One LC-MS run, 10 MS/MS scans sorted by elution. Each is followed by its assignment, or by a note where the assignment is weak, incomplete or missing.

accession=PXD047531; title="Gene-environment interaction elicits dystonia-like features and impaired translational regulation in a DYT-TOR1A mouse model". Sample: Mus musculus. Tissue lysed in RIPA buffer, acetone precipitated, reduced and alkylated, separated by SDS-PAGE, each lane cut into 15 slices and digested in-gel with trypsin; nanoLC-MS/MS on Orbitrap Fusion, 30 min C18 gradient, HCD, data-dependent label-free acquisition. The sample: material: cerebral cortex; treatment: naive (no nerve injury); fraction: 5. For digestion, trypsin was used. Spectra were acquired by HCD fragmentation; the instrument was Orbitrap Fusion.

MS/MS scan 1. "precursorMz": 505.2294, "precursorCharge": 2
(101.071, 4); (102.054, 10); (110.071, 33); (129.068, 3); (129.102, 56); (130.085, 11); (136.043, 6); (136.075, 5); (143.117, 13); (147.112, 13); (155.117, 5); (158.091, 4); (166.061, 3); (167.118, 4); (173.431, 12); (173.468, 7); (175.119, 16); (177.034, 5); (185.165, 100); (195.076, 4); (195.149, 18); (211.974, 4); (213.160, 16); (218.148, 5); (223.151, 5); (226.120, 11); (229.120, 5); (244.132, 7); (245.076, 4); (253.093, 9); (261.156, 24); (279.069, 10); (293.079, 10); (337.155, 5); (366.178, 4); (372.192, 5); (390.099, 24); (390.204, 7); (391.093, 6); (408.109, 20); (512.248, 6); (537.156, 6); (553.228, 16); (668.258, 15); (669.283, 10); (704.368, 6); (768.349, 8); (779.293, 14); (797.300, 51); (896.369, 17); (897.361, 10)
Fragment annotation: [(147.112, "y1 +K"), (261.156, "y2 +N"), (553.228, "y4 +M(diox)E"), (668.258, "y5 +D"), (797.300, "y6 +E"), (896.369, "y7 +V"), (213.160, "b2 +LV"), (129.102, "y1-H2O"), (130.085, "y1-NH3"), (244.132, "y2-NH3"), (372.192, "y3-H2O"), (779.293, "y6-H2O"), (195.149, "b2-H2O"), (185.165, "a2"), (229.120, "int(VE)"), (245.076, "int(ED)"), (293.079, "int(M(diox)E)"), (390.099, "int(EDM(diox)-H2O)"), (408.109, "int(EDM(diox))"), (102.054, "immonium E")]
Best hit: LVEDM(diox)ENK
Certainty: 0.90
Precursor error: +0.9 ppm
Explained intensity: 65%
Protein match: F-actin-capping protein subunit beta (Capzb, P47757)

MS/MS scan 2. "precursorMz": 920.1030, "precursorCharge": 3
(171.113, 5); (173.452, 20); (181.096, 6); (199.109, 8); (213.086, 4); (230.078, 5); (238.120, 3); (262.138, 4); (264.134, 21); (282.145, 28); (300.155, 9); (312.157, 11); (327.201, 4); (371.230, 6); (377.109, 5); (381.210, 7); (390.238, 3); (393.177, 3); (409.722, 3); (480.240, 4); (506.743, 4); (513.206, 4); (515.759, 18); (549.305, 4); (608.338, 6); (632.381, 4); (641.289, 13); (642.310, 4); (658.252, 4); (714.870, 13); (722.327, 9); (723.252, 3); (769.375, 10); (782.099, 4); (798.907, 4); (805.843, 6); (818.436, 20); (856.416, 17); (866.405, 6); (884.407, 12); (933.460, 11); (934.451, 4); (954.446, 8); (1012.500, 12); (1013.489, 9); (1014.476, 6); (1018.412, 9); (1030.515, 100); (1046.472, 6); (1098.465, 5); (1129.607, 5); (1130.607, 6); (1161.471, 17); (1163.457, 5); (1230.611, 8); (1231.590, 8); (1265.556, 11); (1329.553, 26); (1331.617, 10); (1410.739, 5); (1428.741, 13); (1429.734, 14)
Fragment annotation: [(262.138, "y2 +DK"), (390.238, "y3 +K"), (632.381, "y5 +NK"), (381.210, "y6^2+ +E"), (818.436, "y7 +G"), (409.722, "y7^2+"), (933.460, "y8 +D"), (1030.515, "y9 +P"), (515.759, "y9^2+"), (1129.607, "y10 +V"), (1230.611, "y11 +T"), (1428.741, "y13 +PT"), (714.870, "y13^2+"), (798.907, "y15^2+ +PA"), (856.416, "y16^2+ +D"), (230.078, "b3 +GGD"), (377.109, "b4 +M(ox)"), (1161.471, "b11"), (1329.553, "b13 +PA"), (1012.500, "y9-H2O"), (1013.489, "y9-NH3"), (1410.739, "y13-H2O"), (1265.556, "b13-CH4SO"), (805.843, "b16-H2O^2+"), (171.113, "int(PT-CO)"), (181.096, "int(PT-H2O)"), (199.109, "int(PT)"), (213.086, "int(DP)"), (282.145, "int(PTT-H2O)"), (300.155, "int(PTT)"), (312.157, "int(PVD)"), (641.289, "int(PDGENK)"), (1130.607, "y10 isotope"), (1429.734, "y13 isotope")]
Best hit: GGDM(ox)SEEKPVDPAPTTVPDGENKKDK picked at isotope +1
Certainty: 0.98
Explained intensity: 69%
Protein match: Thioredoxin-related transmembrane protein 2 (Tmx2, Q9D710)

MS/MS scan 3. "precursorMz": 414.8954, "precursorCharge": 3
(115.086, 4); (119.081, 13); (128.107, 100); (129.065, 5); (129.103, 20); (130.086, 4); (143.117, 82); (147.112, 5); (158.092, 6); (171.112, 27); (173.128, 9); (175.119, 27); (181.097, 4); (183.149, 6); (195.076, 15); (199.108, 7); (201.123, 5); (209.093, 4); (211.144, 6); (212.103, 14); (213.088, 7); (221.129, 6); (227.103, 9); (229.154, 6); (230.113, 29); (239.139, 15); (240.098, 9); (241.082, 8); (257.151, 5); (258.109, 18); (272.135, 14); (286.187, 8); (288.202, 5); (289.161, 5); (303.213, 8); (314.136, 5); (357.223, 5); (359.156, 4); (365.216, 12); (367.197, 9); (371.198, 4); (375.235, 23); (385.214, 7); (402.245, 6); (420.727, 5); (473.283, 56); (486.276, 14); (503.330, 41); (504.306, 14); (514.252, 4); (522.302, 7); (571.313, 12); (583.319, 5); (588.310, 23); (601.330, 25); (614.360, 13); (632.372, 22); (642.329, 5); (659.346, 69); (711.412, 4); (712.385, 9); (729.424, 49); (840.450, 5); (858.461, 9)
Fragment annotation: [(147.112, "y1 +K"), (303.213, "y2 +R"), (503.330, "y4 +SI"), (632.372, "y5 +E"), (729.424, "y6 +P"), (365.216, "y6^2+"), (858.461, "y7 +E"), (257.151, "b2 +(ac)-LT"), (385.214, "b3 +Q"), (514.252, "b4 +E"), (129.103, "y1-H2O"), (130.086, "y1-NH3"), (286.187, "y2-NH3"), (614.360, "y5-H2O"), (711.412, "y6-H2O"), (840.450, "y7-H2O"), (420.727, "y7-H2O^2+"), (239.139, "b2-H2O"), (367.197, "b3-H2O"), (128.107, "a1"), (229.154, "a2"), (314.136, "int(PES)"), (357.223, "int(SIR)"), (359.156, "int(TQE)"), (583.319, "int(PESIR)")]
Best hit: (ac)-LTQEPESIRK
Certainty: 0.85
Precursor error: +2.3 ppm
Explained intensity: 38%
Protein match: Clathrin light chain B (Cltb, Q6IRU5)

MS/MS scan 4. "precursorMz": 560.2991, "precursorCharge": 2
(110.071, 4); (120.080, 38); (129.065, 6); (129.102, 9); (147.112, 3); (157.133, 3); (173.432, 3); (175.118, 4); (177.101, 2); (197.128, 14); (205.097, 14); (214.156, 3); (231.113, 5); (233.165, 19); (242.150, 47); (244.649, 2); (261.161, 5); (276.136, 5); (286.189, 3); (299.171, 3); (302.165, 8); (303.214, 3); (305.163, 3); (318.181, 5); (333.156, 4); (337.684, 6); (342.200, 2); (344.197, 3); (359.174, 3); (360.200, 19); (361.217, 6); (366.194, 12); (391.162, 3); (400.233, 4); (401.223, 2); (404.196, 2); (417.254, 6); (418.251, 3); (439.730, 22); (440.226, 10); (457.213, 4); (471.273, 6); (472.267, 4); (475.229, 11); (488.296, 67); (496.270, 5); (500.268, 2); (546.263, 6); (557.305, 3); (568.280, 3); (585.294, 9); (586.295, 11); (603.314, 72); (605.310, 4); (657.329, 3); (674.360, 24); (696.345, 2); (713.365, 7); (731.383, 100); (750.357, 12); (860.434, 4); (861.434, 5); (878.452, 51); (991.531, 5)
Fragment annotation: [(147.112, "y1 +K"), (303.214, "y2 +R"), (417.254, "y3 +N"), (488.296, "y4 +A"), (603.314, "y5 +N(deam)"), (302.165, "y5^2+"), (674.360, "y6 +A"), (337.684, "y6^2+"), (731.383, "y7 +G"), (366.194, "y7^2+"), (878.452, "y8 +F"), (439.730, "y8^2+"), (991.531, "y9 +L"), (496.270, "y9^2+"), (129.065, "b2 +GA"), (242.150, "b3 +L"), (129.102, "y1-H2O"), (286.189, "y2-NH3"), (400.233, "y3-NH3"), (471.273, "y4-NH3"), (586.295, "y5-NH3"), (657.329, "y6-NH3"), (861.434, "y8-NH3"), (214.156, "a3"), (177.101, "int(FG-CO)"), (205.097, "int(FG)"), (233.165, "int(LF-CO)"), (261.161, "int(LF)"), (276.136, "int(FGA)"), (318.181, "int(LFG)"), (391.162, "int(FGAN(deam))"), (457.213, "int(N(deam)ANR)"), (120.080, "immonium F")]
Best hit: GALFGAN(deam)ANRK
Certainty: 0.99
Precursor error: +0.3 ppm
Explained intensity: 78%
Protein match: V-type proton ATPase subunit E 1 (Atp6v1e1, P50518)

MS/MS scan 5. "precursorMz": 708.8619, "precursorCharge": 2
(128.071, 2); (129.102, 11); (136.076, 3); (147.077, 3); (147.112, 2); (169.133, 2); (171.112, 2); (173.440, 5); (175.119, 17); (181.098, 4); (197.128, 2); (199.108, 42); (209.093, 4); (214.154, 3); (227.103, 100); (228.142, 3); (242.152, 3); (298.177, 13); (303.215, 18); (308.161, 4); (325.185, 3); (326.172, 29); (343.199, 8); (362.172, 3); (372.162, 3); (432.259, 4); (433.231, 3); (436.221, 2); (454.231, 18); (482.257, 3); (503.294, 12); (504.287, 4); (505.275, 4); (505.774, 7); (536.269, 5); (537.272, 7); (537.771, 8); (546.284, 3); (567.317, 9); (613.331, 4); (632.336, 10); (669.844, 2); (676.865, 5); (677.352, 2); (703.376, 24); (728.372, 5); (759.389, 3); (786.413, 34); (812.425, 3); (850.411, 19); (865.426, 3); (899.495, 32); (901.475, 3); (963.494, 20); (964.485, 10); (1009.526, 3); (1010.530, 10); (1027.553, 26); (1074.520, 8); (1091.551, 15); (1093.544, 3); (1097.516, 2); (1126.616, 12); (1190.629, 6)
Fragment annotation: [(175.119, "y1 +R"), (303.215, "y2 +K"), (432.259, "y3 +E"), (503.294, "y4 +A"), (632.336, "y5 +E"), (703.376, "y6 +A"), (850.411, "y7 +M(ox)"), (963.494, "y8 +L"), (482.257, "y8^2+"), (1091.551, "y9 +Q"), (546.284, "y9^2+"), (1190.629, "y10 +V"), (227.103, "b2 +(+26)-EA"), (326.172, "b3 +V"), (454.231, "b4 +Q"), (567.317, "b5 +L"), (786.413, "y7-CH4SO"), (899.495, "y8-CH4SO"), (1027.553, "y9-CH4SO"), (1074.520, "y9-NH3"), (537.272, "y9-H2O^2+"), (537.771, "y9-NH3^2+"), (209.093, "b2-H2O"), (308.161, "b3-H2O"), (436.221, "b4-H2O"), (128.071, "a1"), (199.108, "a2"), (298.177, "a3"), (676.865, "precursor-CH4SO^2+"), (171.112, "int(AV)"), (214.154, "int(QL-CO)"), (242.152, "int(QL)")]
Best hit: (+26)-EAVQLM(ox)AEAEKR
Certainty: 0.85
Precursor error: +1.0 ppm
Explained intensity: 78%
Protein match: Beta-soluble NSF attachment protein (Napb, P28663)

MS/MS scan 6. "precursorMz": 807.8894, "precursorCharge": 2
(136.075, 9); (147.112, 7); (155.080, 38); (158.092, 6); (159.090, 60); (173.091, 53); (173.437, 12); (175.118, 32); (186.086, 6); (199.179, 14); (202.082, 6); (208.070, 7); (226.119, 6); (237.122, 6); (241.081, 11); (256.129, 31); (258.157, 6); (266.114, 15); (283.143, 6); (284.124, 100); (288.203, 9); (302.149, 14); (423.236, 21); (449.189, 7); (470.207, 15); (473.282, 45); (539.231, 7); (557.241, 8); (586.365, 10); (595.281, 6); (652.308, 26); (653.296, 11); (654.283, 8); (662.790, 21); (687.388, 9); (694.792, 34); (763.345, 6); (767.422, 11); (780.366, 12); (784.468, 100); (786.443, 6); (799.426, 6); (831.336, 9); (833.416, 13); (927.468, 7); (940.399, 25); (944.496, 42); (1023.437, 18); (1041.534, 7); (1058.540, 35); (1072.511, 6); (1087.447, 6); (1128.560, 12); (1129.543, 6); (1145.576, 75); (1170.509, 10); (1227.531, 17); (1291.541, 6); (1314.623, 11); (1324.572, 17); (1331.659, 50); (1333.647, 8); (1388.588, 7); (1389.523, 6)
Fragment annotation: [(175.118, "y1 +R"), (288.203, "y2 +I"), (473.282, "y4 +GQ"), (586.365, "y5 +I"), (784.468, "y7 +PT"), (944.496, "y8 +C(cam)"), (1058.540, "y9 +N"), (1145.576, "y10 +S"), (1331.659, "y11 +W"), (284.124, "b2 +(+26)-EQ"), (470.207, "b3 +W"), (557.241, "b4 +S"), (158.092, "y1-NH3"), (927.468, "y8-NH3"), (1128.560, "y10-NH3"), (1314.623, "y11-NH3"), (266.114, "b2-H2O"), (539.231, "b4-H2O"), (256.129, "a2"), (186.086, "int(GQ)"), (202.082, "int(SN)"), (159.090, "immonium W")]
Best hit: (+26)-EQWSNC(cam)PTIGQIR
Certainty: 0.85
Precursor error: +1.4 ppm
Explained intensity: 56%
Protein match: Cathepsin B (Ctsb, P10605)

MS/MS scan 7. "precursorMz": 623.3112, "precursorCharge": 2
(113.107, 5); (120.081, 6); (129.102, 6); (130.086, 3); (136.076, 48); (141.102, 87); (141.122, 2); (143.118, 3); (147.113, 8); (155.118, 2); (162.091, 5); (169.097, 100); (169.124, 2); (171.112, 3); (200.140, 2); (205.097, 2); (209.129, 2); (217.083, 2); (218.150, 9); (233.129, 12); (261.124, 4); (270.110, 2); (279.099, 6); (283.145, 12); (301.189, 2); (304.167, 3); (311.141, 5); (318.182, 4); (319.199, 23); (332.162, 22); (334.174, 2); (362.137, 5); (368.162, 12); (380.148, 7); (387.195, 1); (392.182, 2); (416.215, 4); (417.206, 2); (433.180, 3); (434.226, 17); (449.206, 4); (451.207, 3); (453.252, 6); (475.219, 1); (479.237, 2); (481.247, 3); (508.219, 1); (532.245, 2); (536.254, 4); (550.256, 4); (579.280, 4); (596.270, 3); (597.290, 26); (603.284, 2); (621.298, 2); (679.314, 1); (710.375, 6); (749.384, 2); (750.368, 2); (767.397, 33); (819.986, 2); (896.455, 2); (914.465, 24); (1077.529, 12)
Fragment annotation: [(147.113, "y1 +K"), (218.150, "y2 +A"), (319.199, "y3 +T"), (434.226, "y4 +D"), (597.290, "y5 +Y"), (710.375, "y6 +I"), (767.397, "y7 +G"), (914.465, "y8 +F"), (1077.529, "y9 +Y"), (169.097, "b2 +(+26)-AA"), (332.162, "b3 +Y"), (536.254, "b5 +FG"), (129.102, "y1-H2O"), (130.086, "y1-NH3"), (200.140, "y2-H2O"), (301.189, "y3-H2O"), (416.215, "y4-H2O"), (579.280, "y5-H2O"), (749.384, "y7-H2O"), (750.368, "y7-NH3"), (896.455, "y8-H2O"), (141.102, "a2"), (304.167, "a3"), (143.118, "int(GI-CO)"), (171.112, "int(GI)"), (205.097, "int(FG)"), (217.083, "int(DT)"), (279.099, "int(YD)"), (283.145, "int(YF-CO)"), (311.141, "int(YF)"), (318.182, "int(FGI)"), (362.137, "int(YDT-H2O)"), (368.162, "int(YFG)"), (380.148, "int(YDT)"), (392.182, "int(IYD)"), (449.206, "int(GIYD)"), (481.247, "int(YFGI)"), (120.081, "immonium F"), (136.076, "immonium Y")]
Best hit: (+26)-AAYFGIYDTAK
Certainty: 0.90
Precursor error: +0.1 ppm
Explained intensity: 88%
Protein match: ADP/ATP translocase 2 (Slc25a5, P51881)

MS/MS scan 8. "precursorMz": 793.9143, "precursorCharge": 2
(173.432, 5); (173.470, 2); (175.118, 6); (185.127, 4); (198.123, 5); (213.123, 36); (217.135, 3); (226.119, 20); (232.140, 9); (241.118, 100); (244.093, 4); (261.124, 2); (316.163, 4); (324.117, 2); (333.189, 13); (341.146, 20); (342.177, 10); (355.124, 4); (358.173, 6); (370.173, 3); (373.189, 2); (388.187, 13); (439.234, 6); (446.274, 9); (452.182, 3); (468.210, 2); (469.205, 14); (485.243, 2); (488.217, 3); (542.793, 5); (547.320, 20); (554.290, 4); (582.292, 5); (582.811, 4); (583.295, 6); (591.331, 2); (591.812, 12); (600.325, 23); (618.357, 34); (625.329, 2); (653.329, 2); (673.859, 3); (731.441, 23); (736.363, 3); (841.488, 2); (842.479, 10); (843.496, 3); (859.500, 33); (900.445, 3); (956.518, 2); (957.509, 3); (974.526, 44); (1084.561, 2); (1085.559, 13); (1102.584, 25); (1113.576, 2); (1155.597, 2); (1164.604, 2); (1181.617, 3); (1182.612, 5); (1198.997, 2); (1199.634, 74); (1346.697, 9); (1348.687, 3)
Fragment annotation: [(175.118, "y1 +R"), (232.140, "y2 +G"), (333.189, "y3 +T"), (446.274, "y4 +L"), (547.320, "y5 +T"), (618.357, "y6 +A"), (731.441, "y7 +L"), (859.500, "y8 +Q"), (974.526, "y9 +D"), (1102.584, "y10 +Q"), (1199.634, "y11 +P"), (600.325, "y11^2+"), (1346.697, "y12 +F"), (673.859, "y12^2+"), (241.118, "b2 +(+26)-VD"), (388.187, "b3 +F"), (485.243, "b4 +P"), (316.163, "y3-NH3"), (841.488, "y8-H2O"), (842.479, "y8-NH3"), (956.518, "y9-H2O"), (957.509, "y9-NH3"), (1085.559, "y10-NH3"), (542.793, "y10-H2O^2+"), (1181.617, "y11-H2O"), (1182.612, "y11-NH3"), (591.812, "y11-NH3^2+"), (370.173, "b3-H2O"), (213.123, "a2"), (185.127, "int(LA)"), (198.123, "int(PQ-CO)"), (226.119, "int(PQ)"), (244.093, "int(QD)"), (341.146, "int(PQD)"), (373.189, "int(FPQ)"), (469.205, "int(PQDQ)"), (488.217, "int(DFPQ)"), (582.292, "int(PQDQL)"), (653.329, "int(PQDQLA)")]
Best hit: (+26)-VDFPQDQLATLTGR
Certainty: 0.80

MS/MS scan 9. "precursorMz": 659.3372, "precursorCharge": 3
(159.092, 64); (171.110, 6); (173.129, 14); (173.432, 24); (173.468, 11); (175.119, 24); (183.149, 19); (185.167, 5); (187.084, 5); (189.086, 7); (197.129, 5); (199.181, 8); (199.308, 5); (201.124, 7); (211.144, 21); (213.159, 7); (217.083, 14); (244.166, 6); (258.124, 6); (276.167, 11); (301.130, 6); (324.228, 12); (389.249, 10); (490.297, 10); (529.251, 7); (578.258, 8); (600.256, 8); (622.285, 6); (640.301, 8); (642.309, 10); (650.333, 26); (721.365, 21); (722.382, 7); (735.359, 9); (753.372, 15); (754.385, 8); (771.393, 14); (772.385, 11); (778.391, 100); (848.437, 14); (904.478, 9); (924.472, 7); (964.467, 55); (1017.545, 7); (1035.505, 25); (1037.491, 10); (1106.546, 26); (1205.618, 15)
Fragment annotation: [(175.119, "y1 +R"), (276.167, "y2 +T"), (389.249, "y3 +L"), (490.297, "y4 +T"), (650.333, "y5 +C(cam)"), (721.365, "y6 +A"), (778.391, "y7 +G"), (964.467, "y8 +W"), (1035.505, "y9 +A"), (1106.546, "y10 +A"), (1205.618, "y11 +V"), (217.083, "b2 +TN(deam)"), (771.393, "b8"), (640.301, "b7-H2O"), (753.372, "b8-H2O"), (924.472, "b10-NH3"), (189.086, "a2"), (183.149, "int(PL-CO)"), (185.167, "int(LV-CO)"), (211.144, "int(PL)"), (213.159, "int(LV)"), (258.124, "int(AW)"), (324.228, "int(PLL)"), (159.092, "immonium W")]
Best hit: TN(deam)GSSPLLVAAWGAC(cam)TLTR
Certainty: 0.90
Precursor error: +3.3 ppm
Explained intensity: 71%
Protein match: ATP-dependent (S)-NAD(P)H-hydrate dehydratase (Naxd, Q9CZ42)

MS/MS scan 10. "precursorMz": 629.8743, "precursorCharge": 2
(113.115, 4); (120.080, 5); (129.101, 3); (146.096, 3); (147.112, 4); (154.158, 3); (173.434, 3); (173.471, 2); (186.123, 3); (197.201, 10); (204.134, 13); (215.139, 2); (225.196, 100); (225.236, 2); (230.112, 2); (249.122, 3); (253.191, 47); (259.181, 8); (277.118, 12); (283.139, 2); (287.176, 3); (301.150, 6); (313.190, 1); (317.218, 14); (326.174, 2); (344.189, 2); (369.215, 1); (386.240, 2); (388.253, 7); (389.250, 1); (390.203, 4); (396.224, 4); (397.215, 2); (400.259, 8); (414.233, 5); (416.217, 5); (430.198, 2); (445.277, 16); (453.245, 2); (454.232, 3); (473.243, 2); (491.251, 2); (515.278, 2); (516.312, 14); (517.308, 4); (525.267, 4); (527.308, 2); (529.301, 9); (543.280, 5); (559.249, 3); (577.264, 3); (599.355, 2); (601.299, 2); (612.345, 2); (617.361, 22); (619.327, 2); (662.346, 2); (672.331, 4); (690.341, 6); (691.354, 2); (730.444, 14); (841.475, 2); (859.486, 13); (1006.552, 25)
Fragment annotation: [(147.112, "y1 +K"), (204.134, "y2 +G"), (317.218, "y3 +L"), (388.253, "y4 +A"), (445.277, "y5 +G"), (516.312, "y6 +A"), (617.361, "y7 +T"), (730.444, "y8 +I"), (859.486, "y9 +E"), (1006.552, "y10 +F"), (253.191, "b2 +(+26)-IL"), (400.259, "b3 +F"), (529.301, "b4 +E"), (129.101, "y1-H2O"), (186.123, "y2-H2O"), (599.355, "y7-H2O"), (841.475, "y9-H2O"), (225.196, "a2"), (215.139, "int(IT)"), (230.112, "int(TAG)"), (249.122, "int(FE-CO)"), (277.118, "int(FE)"), (301.150, "int(TAGA)"), (390.203, "int(LFE)"), (491.251, "int(FEIT)"), (120.080, "immonium F")]
Best hit: (+26)-ILFEITAGALGK
Certainty: 0.85
Precursor error: +0.6 ppm
Explained intensity: 76%
Protein match: Charged multivesicular body protein 3 (Chmp3, Q9CQ10)